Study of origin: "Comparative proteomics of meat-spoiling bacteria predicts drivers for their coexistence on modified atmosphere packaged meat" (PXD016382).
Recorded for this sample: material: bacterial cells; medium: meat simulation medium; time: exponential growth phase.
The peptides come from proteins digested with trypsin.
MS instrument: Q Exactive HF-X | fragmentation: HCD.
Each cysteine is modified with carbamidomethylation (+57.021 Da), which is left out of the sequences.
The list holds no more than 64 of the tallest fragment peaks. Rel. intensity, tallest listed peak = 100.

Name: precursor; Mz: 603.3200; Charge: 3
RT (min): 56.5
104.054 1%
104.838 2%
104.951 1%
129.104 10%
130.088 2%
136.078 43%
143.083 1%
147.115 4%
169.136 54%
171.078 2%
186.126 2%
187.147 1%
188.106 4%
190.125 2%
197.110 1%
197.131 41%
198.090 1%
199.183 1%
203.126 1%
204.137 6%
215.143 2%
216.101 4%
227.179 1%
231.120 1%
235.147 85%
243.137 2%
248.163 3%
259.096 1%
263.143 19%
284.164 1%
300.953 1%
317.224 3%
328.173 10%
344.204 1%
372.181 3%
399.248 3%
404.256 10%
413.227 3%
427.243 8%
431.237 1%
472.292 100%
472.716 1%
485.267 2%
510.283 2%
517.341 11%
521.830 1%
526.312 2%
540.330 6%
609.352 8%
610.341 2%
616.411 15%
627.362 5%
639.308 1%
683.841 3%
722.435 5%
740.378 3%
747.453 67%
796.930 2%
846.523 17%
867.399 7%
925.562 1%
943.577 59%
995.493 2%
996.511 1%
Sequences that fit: {"NTLLEEIKPMFDETK": 0.90}
Mods: none | Calculated monoisotopic mass: 1806.9074 Da | Precursor mass error: +17.0 ppm | Share of listed intensity explained: 7% | Neutral mass: 1806.938 Da
Peaks accounted for:
104.054 1% imm(M)
104.838 2% ?
104.951 1% ?
129.104 10% y1-H2O
130.088 2% y1-NH3
136.078 43% ?
143.083 1% ?
147.115 4% y1
169.136 54% ?
171.078 2% ?
186.126 2% ?
187.147 1% ?
188.106 4% a2
190.125 2% ?
197.110 1% ?
197.131 41% ?
198.090 1% b2-H2O
199.183 1% ?
203.126 1% ?
204.137 6% ?
215.143 2% ?
216.101 4% b2
227.179 1% ?
231.120 1% ?
235.147 85% ?
243.137 2% ?
248.163 3% y2
259.096 1% ?
263.143 19% ?
284.164 1% ?
300.953 1% ?
317.224 3% ?
328.173 10% ?
344.204 1% ?
372.181 3% ?
399.248 3% ?
404.256 10% ?
413.227 3% ?
427.243 8% ?
431.237 1% ?
472.292 100% ?
472.716 1% ?
485.267 2% ?
510.283 2% ?
517.341 11% ?
521.830 1% ?
526.312 2% ?
540.330 6% ?
609.352 8% ?
610.341 2% ?
616.411 15% ?
627.362 5% ?
639.308 1% y5
683.841 3% y11^2
722.435 5% ?
740.378 3% y12^2
747.453 67% ?
796.930 2% y13^2
846.523 17% ?
867.399 7% y7
925.562 1% ?
943.577 59% ?
995.493 2% y8
996.511 1% ?